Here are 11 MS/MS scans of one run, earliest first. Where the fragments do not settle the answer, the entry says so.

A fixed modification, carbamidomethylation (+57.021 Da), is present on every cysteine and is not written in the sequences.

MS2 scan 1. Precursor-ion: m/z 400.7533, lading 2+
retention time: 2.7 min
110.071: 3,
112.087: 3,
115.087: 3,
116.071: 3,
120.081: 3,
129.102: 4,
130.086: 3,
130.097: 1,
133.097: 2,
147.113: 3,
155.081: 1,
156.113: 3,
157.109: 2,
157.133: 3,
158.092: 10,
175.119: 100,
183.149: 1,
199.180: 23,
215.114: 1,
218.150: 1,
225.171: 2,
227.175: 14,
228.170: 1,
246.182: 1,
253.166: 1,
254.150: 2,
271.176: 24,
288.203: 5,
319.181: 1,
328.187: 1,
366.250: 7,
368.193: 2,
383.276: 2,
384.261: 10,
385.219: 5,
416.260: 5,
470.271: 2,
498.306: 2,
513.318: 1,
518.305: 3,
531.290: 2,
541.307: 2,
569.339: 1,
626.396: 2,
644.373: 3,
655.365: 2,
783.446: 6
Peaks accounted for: -
Match: none found
Measured neutral mass: 799.492 Da

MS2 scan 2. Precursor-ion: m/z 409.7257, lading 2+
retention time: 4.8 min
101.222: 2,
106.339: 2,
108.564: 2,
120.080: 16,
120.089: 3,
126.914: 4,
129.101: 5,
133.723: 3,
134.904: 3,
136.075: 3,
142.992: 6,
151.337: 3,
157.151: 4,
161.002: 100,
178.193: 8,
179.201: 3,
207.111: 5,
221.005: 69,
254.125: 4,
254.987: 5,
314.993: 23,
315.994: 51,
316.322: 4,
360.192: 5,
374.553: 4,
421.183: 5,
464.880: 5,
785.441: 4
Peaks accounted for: -
Match: not identified
Measured neutral mass: 817.437 Da

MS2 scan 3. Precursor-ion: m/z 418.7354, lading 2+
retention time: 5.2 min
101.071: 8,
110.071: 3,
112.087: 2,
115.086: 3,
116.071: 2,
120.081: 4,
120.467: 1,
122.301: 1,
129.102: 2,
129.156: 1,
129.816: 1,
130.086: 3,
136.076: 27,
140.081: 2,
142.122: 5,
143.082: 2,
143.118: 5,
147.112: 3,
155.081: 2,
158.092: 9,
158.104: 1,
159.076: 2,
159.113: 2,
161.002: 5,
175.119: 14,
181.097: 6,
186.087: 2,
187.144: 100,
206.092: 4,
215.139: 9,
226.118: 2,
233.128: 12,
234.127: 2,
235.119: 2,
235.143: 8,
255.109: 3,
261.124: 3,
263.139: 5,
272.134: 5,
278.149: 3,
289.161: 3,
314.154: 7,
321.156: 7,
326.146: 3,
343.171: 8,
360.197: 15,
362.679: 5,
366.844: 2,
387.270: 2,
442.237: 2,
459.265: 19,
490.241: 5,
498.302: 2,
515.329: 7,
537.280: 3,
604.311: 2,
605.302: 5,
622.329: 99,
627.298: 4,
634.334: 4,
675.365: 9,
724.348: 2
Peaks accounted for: 187.144 a2, 622.329 y5, 136.076 imm. Y, 459.265 y4, 360.197 y3, 175.119 y1, 215.139 b2, 158.092 y1-NH3, 343.171 y3-NH3, 235.143 int YV-CO, 605.302 y5-NH3, 272.134 y2-NH3, 263.139 int YV, 289.161 y2, 442.237 y4-NH3, 186.087 int AN, 112.087 imm. R-NH3
Match: TIYVANR (confidence 95%)
Chemical formula: C37H61N11O11; Measured neutral mass: 835.456 Da; Order not fixed by the main ion series: T1-I2

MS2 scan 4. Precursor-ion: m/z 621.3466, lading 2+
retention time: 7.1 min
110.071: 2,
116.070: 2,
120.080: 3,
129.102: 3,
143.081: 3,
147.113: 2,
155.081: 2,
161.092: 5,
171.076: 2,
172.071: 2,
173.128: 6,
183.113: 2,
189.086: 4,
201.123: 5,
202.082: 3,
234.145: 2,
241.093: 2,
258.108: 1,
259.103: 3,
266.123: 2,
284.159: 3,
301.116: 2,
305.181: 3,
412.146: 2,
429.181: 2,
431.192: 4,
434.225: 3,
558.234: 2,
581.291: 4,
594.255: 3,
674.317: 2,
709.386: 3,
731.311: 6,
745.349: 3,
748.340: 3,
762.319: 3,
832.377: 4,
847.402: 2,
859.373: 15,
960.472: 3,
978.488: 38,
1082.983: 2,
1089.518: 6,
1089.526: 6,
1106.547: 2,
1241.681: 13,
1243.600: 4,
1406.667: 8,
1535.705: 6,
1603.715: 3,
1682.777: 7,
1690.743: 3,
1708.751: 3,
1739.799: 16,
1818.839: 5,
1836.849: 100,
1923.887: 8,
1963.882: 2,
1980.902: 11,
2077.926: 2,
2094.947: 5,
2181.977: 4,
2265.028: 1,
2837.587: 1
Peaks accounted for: -
Match: unknown
Measured neutral mass: 1240.679 Da
Several fragments fit a peptide of similar m/z: ISTSNGSPGFEYHQPGDKFEASK [z=4] - 147.113 y1, 201.123 b2, 234.145 y2, 305.181 y3, 434.225 y4, 581.291 y5, 709.386 y6, 978.488 y9, 1106.547 y10, 1243.600 y11, 1406.667 y12, 1535.705 y13, 1682.777 y14, 1739.799 y15, 1836.849 y16, 1923.887 y17, 1980.902 y18, 2094.947 y19, 2181.977 y20

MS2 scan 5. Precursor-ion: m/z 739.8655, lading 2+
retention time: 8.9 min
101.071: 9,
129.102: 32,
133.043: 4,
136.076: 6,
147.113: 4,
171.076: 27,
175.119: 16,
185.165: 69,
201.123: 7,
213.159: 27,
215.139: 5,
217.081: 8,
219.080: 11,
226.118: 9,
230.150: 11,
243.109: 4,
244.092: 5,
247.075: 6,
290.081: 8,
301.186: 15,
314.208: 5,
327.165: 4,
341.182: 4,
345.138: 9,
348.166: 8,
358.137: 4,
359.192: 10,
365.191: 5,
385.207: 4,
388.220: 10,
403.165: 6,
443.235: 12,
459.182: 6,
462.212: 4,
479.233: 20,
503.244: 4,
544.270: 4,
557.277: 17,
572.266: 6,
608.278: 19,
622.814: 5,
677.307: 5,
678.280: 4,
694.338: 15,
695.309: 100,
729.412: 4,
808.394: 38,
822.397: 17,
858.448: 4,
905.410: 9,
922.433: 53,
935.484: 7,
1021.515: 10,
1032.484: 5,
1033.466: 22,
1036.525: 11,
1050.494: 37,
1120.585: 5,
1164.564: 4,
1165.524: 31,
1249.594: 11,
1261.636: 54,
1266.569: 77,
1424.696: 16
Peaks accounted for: -
Match: unassigned
Measured neutral mass: 1477.716 Da

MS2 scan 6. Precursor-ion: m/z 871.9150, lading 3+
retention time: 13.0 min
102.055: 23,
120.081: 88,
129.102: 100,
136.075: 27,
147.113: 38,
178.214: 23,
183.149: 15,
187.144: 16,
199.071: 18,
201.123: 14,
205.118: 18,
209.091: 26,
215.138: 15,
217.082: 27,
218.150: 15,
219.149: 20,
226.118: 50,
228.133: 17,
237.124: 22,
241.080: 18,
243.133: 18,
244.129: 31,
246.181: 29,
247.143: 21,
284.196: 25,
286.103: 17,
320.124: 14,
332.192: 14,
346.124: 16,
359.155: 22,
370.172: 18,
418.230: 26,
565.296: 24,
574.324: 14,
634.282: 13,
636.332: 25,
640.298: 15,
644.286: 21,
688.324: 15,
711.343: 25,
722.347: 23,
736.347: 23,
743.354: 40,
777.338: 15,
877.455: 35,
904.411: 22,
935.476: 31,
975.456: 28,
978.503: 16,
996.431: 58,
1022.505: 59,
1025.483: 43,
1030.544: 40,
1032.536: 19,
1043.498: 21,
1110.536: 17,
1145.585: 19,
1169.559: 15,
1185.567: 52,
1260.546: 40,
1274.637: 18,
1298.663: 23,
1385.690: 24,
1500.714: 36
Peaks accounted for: -
Match: no confident match
Measured neutral mass: 2612.723 Da

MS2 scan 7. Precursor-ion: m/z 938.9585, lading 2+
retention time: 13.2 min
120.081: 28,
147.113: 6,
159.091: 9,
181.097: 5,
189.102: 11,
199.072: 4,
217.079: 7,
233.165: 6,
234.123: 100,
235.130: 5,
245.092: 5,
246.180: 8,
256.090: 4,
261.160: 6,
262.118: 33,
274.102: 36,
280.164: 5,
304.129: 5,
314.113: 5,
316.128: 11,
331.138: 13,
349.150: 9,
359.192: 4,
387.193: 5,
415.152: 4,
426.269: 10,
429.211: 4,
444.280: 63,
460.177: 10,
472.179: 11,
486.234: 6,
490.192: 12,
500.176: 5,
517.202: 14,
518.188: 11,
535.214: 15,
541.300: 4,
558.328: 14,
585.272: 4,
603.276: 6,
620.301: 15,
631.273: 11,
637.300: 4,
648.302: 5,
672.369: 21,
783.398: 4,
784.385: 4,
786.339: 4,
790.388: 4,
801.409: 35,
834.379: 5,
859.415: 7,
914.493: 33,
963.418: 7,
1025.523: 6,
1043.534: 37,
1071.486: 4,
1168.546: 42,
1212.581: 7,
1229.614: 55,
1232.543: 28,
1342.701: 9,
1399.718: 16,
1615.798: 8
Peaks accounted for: -
Match: unidentified
Measured neutral mass: 1875.902 Da

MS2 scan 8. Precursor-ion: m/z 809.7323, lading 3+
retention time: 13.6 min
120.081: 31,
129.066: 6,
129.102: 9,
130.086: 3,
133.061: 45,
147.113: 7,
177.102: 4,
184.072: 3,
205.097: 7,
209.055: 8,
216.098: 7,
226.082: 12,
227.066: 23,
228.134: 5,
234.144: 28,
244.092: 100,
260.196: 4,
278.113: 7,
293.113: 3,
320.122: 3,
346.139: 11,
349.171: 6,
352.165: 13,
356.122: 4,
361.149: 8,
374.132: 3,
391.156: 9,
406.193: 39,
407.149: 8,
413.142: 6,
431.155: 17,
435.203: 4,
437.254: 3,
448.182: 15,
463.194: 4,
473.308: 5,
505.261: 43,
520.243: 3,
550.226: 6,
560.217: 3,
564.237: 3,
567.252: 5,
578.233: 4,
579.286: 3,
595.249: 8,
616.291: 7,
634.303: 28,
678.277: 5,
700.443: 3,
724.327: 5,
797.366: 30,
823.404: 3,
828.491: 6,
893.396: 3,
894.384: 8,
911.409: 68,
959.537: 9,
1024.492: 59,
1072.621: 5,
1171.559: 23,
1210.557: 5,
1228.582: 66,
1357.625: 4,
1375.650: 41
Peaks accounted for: -
Match: unidentified
Measured neutral mass: 2426.175 Da

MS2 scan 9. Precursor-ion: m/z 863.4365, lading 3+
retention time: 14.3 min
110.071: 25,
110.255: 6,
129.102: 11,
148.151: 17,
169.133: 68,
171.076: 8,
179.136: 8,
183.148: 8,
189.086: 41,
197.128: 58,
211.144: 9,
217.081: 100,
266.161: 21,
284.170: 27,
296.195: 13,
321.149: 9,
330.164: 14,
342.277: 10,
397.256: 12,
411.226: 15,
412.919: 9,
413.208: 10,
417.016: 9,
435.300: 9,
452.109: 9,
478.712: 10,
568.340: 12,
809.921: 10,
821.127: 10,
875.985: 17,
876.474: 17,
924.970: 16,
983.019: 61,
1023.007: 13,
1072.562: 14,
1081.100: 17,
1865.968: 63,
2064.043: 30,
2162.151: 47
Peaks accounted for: -
Match: none found
Measured neutral mass: 2587.288 Da

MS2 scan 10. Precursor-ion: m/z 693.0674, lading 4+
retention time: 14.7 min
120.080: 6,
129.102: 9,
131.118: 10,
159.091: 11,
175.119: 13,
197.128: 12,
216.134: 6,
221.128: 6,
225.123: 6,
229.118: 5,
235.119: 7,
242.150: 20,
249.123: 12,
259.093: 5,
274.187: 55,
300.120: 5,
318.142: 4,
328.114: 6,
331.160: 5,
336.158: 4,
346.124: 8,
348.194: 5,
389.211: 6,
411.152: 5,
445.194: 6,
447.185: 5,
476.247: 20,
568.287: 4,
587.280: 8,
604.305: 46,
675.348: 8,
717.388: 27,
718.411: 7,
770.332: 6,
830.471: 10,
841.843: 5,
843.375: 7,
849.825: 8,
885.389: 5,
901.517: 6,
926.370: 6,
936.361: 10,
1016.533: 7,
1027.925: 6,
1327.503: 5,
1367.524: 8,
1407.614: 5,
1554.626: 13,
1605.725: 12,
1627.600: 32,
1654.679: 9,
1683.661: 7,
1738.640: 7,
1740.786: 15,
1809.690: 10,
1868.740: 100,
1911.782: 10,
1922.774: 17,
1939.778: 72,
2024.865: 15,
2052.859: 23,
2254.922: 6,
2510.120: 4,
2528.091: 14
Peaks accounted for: -
Match: no peptide assigned
Measured neutral mass: 2768.240 Da

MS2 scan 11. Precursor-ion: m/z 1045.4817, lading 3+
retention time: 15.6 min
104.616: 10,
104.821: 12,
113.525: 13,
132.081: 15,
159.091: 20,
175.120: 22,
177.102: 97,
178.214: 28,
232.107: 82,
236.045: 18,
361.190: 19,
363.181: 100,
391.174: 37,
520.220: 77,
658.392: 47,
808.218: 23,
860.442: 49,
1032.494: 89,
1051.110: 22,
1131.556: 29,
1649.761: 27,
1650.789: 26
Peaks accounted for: -
Match: unassigned
Measured neutral mass: 3133.423 Da

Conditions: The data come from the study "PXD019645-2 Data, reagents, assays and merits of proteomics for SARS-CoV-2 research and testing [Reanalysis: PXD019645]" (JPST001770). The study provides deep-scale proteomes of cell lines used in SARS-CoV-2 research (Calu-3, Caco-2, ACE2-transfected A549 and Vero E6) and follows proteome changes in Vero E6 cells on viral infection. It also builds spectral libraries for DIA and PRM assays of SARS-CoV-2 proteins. For digestion, trypsin was used. The measurements were made on Orbitrap Fusion Lumos.